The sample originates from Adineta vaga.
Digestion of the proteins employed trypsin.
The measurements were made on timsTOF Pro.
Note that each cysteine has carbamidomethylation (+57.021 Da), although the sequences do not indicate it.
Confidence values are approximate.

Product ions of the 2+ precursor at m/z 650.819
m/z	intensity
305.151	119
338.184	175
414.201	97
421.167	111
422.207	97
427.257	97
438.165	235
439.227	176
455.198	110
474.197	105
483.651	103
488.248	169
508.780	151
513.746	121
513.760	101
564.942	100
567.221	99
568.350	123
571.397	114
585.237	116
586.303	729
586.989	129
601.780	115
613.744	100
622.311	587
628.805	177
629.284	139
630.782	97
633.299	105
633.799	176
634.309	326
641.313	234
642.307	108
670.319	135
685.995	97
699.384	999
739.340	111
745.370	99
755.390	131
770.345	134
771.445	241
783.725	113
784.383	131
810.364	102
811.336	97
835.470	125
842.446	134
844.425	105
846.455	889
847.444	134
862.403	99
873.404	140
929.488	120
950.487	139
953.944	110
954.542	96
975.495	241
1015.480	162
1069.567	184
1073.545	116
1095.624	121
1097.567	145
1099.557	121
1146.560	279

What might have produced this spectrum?
GPGNEFIFTYR, firm

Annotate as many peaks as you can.
338.18  y2 +YR
439.23  y3 +T
586.30  y4 +F
699.38  y5 +I
846.46  y6 +F
975.50  y7 +E
488.25  y7++
1146.56  y9 +GN
622.31  y10++ +P
862.40  b8
422.21  y3-NH3
438.17  b5-NH3
585.24  b6-NH3
642.31  parent-NH3++